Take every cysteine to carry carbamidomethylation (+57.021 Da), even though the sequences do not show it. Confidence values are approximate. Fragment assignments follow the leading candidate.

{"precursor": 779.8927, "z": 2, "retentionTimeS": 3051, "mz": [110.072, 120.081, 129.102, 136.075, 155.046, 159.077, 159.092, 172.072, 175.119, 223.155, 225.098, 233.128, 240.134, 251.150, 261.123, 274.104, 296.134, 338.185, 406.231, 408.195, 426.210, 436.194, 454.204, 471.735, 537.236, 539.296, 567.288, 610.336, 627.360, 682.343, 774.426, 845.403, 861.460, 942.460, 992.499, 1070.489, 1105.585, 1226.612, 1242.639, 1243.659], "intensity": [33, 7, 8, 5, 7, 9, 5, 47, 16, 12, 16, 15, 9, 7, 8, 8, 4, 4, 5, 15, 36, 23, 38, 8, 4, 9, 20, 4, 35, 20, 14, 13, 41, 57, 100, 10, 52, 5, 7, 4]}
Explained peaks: {"175.119": "y_1 +R", "627.360": "y_6", "774.426": "y_7 +F", "861.460": "y_8 +S", "992.499": "y_9 +M", "1105.585": "y_10 +I", "1242.639": "y_11 +H", "159.077": "b_2 +SA", "454.204": "b_5 +ASH", "567.288": "b_6 +I", "610.336": "y_6-NH3", "436.194": "b_5-H2O", "426.210": "a_5", "539.296": "a_6", "223.155": "int HI-CO", "225.098": "int SH", "240.134": "int PAA", "251.150": "int HI", "296.134": "int ASH", "338.185": "int SHI", "110.072": "imm. H", "120.081": "imm. F"}
Peptide candidates:
1. SAASHIMSFPAAVNR | almost certain
Molecular formula: C67H107N21O20S | Calculated mass: 1557.7722 Da | Matched intensity: 67% | Cleavages seen: 8 of 14 | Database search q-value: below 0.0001 | Measured neutral mass: 1557.771 Da | Order not shown by the fragments: S1-A2, A3-S4, P10-N14

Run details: Source organism: Arabidopsis thaliana. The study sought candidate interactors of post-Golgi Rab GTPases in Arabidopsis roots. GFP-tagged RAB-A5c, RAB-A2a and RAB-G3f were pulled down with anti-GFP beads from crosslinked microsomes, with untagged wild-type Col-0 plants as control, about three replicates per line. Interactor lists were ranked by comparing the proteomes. Recorded for this sample: strain: Col-0; material: roots; treatment: naphthyl acetic acid; dose: 5 µM; time: 3 days after treatment (17 days growth); medium: 0.3x Murashige and Skoog, 1% sucrose, liquid; extract: anti-GFP co-immunoprecipitation of crosslinked microsomes. Digestion enzyme: trypsin. Analysis was carried out on Q Exactive.